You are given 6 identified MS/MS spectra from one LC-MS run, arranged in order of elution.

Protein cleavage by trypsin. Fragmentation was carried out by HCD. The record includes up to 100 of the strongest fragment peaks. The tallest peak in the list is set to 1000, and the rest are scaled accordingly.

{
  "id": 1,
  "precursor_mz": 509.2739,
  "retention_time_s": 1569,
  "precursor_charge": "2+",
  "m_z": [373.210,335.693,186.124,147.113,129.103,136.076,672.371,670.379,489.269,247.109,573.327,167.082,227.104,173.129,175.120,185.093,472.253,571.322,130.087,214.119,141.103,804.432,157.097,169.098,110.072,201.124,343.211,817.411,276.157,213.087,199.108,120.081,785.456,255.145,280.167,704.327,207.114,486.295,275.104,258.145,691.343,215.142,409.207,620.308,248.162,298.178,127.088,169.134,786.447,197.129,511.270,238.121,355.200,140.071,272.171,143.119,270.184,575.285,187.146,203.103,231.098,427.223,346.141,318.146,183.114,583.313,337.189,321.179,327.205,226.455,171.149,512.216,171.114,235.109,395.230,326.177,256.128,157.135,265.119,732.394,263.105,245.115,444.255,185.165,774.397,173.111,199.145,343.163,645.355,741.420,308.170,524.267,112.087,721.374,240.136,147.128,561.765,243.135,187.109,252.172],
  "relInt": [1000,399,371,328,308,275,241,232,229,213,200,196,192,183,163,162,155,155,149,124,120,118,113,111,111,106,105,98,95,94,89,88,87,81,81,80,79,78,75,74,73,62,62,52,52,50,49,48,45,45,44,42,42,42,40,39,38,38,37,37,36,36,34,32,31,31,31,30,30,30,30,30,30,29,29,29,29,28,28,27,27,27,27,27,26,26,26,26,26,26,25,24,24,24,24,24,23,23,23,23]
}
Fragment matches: 186.12 [a2]; 147.11 [y1]; 129.10 [y1-H2O]; 489.27 [y5]; 130.09 [y1-NH3]; 214.12 [b2]; 804.43 [y8]; 691.34 [y7]; 620.31 [y6]; 511.27 [b5-H2O]; 321.18 [y3]; 327.21 [b3]
Possible sequences:
- NVLAMPASSK (prob. 98%)
Mods: none
Elemental formula: C43H76N12O14S
Intensity explained: 20%
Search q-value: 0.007

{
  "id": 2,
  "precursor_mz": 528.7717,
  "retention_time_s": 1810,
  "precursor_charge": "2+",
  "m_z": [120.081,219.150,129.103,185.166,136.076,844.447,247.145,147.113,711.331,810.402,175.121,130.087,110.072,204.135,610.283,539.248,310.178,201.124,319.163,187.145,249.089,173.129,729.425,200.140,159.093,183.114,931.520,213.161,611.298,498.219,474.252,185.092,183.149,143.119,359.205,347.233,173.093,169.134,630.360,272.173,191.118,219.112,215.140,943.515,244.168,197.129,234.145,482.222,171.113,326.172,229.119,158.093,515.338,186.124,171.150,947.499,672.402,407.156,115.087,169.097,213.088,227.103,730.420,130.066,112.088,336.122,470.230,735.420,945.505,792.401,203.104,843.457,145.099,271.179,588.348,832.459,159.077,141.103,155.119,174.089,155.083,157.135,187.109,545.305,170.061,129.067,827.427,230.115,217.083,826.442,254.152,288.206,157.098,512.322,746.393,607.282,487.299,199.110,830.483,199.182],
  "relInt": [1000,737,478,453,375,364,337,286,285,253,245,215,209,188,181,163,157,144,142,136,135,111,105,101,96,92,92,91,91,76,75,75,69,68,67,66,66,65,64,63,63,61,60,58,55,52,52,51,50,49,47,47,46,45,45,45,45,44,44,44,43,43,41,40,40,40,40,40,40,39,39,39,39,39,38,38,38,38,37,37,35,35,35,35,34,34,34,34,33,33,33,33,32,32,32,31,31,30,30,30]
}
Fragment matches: 120.08 [immonium F]; 219.15 [a2]; 129.10 [y1-H2O]; 136.08 [immonium Y]; 247.15 [b2]; 147.11 [y1]; 711.33 [y7]; 810.40 [y8]; 130.09 [y1-NH3]; 204.14 [y2]; 610.28 [y6]; 539.25 [y5]; 201.12 [internal VT]; 319.16 [y3]; 173.13 [internal VT-CO]; 183.11 [internal VT-H2O]; 173.09 [internal TA]; 482.22 [y4]; 186.12 [y2-H2O]; 407.16 [internal AGYD]; 336.12 [internal GYD]; 145.10 [internal TA-CO]; 155.08 [internal TA-H2O]; 187.11 [y2-NH3]; 129.07 [internal AG]; 230.12 [internal TAG]
Possible sequences:
- FVVTAGYDGK (prob. 99%)
Mods: none
Elemental formula: C49H73N11O15
Intensity explained: 52%
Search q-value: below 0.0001

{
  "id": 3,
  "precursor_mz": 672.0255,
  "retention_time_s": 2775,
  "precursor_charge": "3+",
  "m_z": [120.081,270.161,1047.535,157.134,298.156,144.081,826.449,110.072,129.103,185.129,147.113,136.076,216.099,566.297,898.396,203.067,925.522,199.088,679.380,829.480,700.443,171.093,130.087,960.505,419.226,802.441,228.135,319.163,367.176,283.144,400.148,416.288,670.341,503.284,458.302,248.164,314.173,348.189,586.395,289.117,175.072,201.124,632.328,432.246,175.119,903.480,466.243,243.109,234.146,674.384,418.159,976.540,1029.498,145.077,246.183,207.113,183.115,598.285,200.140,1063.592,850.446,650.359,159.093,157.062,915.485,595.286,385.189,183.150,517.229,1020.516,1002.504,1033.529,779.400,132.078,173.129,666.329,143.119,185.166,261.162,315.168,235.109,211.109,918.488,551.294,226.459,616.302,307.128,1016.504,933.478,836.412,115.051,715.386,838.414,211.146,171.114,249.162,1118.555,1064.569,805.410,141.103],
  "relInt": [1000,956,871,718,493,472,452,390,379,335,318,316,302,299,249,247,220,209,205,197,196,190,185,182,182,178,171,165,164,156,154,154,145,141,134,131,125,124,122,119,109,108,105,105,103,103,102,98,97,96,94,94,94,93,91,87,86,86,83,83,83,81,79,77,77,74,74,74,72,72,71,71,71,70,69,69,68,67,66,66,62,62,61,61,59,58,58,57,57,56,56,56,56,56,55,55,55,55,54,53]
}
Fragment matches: 120.08 [immonium F]; 157.13 [a2]; 110.07 [immonium H]; 129.10 [y1-H2O]; 185.13 [b2]; 147.11 [y1]; 829.48 [y8]; 700.44 [y7]; 130.09 [y1-NH3]; 228.14 [internal GIG]; 367.18 [internal SAAH]; 416.29 [y4]; 586.40 [y6]; 976.54 [y9]; 246.18 [y2]; 1063.59 [y10]; 850.45 [b9]; 650.36 [b7]; 915.49 [y18^2]; 1020.52 [b11-H2O]; 779.40 [b8]; 551.29 [b6]; 933.48 [b10-H2O]
Possible sequences:
- AISAAHVEATSFENGIGLVK (prob. 99%)
Mods: none
Elemental formula: C89H144N24O29
Intensity explained: 31%
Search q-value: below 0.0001

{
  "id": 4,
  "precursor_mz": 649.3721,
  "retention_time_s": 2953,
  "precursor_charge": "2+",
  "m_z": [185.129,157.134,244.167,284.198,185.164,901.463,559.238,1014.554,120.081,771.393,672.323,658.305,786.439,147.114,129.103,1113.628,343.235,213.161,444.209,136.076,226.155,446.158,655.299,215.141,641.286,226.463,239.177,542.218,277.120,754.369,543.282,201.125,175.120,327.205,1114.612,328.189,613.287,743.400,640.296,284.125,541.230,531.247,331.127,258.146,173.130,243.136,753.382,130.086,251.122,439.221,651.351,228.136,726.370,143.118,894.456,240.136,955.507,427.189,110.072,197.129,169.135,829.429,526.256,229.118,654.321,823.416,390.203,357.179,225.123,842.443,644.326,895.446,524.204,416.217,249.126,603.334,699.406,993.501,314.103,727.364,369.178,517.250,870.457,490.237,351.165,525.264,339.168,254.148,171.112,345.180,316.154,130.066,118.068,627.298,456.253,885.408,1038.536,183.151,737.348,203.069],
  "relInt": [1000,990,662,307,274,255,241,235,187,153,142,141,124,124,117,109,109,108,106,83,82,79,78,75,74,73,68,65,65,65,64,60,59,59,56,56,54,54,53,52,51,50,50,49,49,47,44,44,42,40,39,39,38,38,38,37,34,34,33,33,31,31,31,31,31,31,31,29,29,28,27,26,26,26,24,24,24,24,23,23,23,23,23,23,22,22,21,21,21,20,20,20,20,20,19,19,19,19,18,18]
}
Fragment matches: 185.13 [b2]; 157.13 [a2]; 244.17 [y2]; 284.20 [b3]; 185.16 [internal LV-CO]; 901.46 [y8]; 1014.55 [y9]; 786.44 [y7]; 147.11 [y1]; 129.10 [y1-H2O]; 1113.63 [y10]; 343.24 [y3]; 213.16 [internal LV]; 444.21 [internal SENL]; 226.16 [y2-H2O]; 201.13 [internal LD-CO]; 327.21 [internal NLV]; 328.19 [internal VLD]; 331.13 [internal SEN]; 130.09 [y1-NH3]; 228.14 [internal NL]; 955.51 [b9]; 197.13 [internal VP]; 169.14 [internal VP-CO]; 229.12 [internal LD]; 357.18 [internal ENL]; 699.41 [y6]; 339.17 [internal ENL-H2O]; 316.15 [internal LDS]; 203.07 [internal DS]
Possible sequences:
- ALVLDSENLVPK (prob. 95%)
- AIVLDSENLVPK (prob. 5%)
Mods: none
Elemental formula: C58H100N14O19
Intensity explained: 60%
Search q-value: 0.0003

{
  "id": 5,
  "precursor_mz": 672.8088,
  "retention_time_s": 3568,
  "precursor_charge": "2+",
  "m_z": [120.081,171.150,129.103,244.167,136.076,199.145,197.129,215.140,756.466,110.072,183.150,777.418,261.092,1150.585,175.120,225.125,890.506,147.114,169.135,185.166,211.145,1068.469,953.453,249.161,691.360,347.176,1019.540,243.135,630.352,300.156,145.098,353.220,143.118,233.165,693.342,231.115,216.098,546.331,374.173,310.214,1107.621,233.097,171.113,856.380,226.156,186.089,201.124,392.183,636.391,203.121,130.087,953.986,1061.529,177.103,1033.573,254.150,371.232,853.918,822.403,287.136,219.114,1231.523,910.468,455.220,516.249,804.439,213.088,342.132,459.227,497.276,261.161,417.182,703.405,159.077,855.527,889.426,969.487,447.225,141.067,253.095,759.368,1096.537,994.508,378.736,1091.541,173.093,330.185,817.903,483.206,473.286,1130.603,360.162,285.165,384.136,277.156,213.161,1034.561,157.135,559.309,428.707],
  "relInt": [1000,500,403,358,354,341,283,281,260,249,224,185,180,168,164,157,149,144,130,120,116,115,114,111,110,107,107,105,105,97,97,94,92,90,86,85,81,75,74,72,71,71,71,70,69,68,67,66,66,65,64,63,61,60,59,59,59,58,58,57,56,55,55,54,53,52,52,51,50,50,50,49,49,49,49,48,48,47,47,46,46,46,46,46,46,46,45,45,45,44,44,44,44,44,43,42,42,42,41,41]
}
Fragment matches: 136.08 [immonium Y]; 175.12 [y1]; 1068.47 [y10]; 249.16 [a2]; 691.36 [y7]; 374.17 [b3-H2O]; 392.18 [b3]; 822.40 [y8]; 1231.52 [y11]; 473.29 [y5]; 277.16 [b2]
Possible sequences:
- IYDMMSMALGGR (prob. 90%)
Mods: none
Elemental formula: C56H93N15O17S3
Intensity explained: 11%
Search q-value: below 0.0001

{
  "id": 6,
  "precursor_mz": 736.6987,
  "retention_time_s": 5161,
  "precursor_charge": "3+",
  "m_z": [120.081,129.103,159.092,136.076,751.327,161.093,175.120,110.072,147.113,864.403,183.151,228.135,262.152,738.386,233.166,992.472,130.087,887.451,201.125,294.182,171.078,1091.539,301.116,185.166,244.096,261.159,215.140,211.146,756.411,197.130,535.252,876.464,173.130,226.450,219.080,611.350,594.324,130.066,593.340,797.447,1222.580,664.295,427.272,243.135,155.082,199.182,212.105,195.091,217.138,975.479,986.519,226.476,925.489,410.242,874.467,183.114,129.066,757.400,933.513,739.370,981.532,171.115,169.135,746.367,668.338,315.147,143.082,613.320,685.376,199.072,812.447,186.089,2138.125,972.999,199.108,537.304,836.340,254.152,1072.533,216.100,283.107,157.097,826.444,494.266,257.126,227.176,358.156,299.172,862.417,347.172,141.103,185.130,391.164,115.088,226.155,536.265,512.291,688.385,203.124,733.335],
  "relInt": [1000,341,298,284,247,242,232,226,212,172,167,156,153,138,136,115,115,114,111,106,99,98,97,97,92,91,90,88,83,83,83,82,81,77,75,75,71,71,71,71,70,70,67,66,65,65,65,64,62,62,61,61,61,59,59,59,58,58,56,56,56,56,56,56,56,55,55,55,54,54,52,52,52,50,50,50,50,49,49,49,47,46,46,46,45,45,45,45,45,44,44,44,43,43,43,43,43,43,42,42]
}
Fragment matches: 751.33 [y7]; 175.12 [y1]; 864.40 [y8]; 262.15 [y2]; 992.47 [y9]; 887.45 [b9]; 1091.54 [y10]; 756.41 [b8]; 535.25 [y5]; 1222.58 [y11]; 664.30 [y6]; 986.52 [b10]; 668.34 [b7-NH3]; 685.38 [b7]; 186.09 [b2]; 537.30 [b6-NH3]; 257.13 [b3]
Possible sequences:
- QGALIAMAMVMVQISEASDSR (prob. 99%)
Mods: none
Elemental formula: C91H158N26O31S3
Intensity explained: 19%
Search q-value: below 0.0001